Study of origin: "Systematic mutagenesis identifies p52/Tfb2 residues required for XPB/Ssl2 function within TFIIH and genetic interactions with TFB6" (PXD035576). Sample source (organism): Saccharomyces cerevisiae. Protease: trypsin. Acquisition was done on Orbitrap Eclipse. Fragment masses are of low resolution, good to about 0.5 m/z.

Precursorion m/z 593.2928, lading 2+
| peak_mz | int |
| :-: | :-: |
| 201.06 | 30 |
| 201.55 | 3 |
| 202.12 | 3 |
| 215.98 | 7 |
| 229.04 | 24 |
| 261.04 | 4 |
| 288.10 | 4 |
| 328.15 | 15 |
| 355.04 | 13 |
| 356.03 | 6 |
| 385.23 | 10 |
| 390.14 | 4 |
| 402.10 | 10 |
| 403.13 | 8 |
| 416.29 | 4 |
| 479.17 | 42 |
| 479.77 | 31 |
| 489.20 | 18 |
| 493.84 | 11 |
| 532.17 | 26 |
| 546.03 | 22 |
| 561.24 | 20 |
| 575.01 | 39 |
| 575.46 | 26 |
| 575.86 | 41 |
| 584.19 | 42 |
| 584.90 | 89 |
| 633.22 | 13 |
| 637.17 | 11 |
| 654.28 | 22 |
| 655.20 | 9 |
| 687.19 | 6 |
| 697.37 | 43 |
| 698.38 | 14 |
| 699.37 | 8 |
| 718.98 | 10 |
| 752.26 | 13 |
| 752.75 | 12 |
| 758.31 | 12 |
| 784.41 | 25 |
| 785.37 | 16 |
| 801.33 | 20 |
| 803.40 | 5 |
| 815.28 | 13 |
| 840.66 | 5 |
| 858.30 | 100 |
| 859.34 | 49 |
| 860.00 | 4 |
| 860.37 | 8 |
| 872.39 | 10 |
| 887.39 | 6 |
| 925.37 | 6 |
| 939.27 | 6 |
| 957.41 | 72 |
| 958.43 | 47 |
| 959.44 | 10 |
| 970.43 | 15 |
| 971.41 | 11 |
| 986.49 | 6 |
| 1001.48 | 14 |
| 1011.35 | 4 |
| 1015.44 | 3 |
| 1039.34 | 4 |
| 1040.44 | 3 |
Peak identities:
- a2, 201.06
- b2, 229.04
- y2, 261.04
- b3, 328.15
- b4, 385.23
- y3, 390.14
- y8++, 479.17
- b5, 532.17
- precursor-H2O++, 584.19
- b6, 633.22
- y5, 654.28
- y5 iso1, 655.20
- y6, 801.33
- y7, 858.30
- y7 iso1, 859.34
- b8, 925.37
- y8, 957.41
- y8 iso1, 958.43
- a9, 1011.35
- b9, 1039.34
- b9 iso1, 1040.44
Proposed peptide: DIVGFTYENK (high)
PTMs: none | Monoisotopic mass: 1184.5714 Da | From protein: Putative ATP-dependent RNA helicase ECM32 (ECM32, P32644) | Residues: 940-949 | Measured neutral mass: 1184.571 Da